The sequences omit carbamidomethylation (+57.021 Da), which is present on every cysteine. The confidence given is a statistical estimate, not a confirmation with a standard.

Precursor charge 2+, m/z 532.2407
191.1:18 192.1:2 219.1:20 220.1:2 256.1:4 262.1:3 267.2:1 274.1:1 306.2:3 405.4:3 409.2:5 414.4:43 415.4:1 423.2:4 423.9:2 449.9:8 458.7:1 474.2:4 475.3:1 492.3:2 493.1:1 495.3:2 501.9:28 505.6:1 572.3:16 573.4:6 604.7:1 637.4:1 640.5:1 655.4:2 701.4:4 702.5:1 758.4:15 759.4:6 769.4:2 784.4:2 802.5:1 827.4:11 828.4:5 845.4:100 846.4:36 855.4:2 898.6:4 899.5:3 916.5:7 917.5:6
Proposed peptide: FASGEYFDK, probability 99%
PTMs: none
Monoisotopic mass: 1062.4658 Da
Source protein: Ribonucleoside-diphosphate reductase (nrdE, Q601P3)
Position in protein: 529-537
Taxon: Mesomycoplasma hyopneumoniae
Precursor neutral mass: 1062.467 Da
What each peak is:
ion	m/z
a(2)	191.1
b(2)	219.1
y(2)	262.1
b(3)	306.2
y(3)	409.2
y(7)-H2O²⁺	414.4
y(7)²⁺	423.2
y(8)-H2O²⁺	449.9
b(5)-H2O	474.2
b(5)-H2O iso1	475.3
b(5)	492.3
y(4)	572.3
y(4) iso1	573.4
y(5)	701.4
y(5) iso1	702.5
y(6)	758.4
y(6) iso1	759.4
y(7)-H2O	827.4
y(7)	845.4
y(7) iso1	846.4
y(8)-H2O	898.6
y(8)	916.5

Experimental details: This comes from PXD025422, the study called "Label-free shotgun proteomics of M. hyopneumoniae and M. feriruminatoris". The study's record names Mesomycoplasma hyopneumoniae 232 and Mycoplasma feriruminatoris. Experimental condition: strain: 232; material: cells; medium: Hayflick medium without glucose with 0.5% sodium pyruvate; time: 48 h growth. enzyme=trypsin. MS instrument: LTQ Orbitrap Velos | fragmentation: CID. Low-resolution MS/MS; allow 0.5 m/z on fragment masses.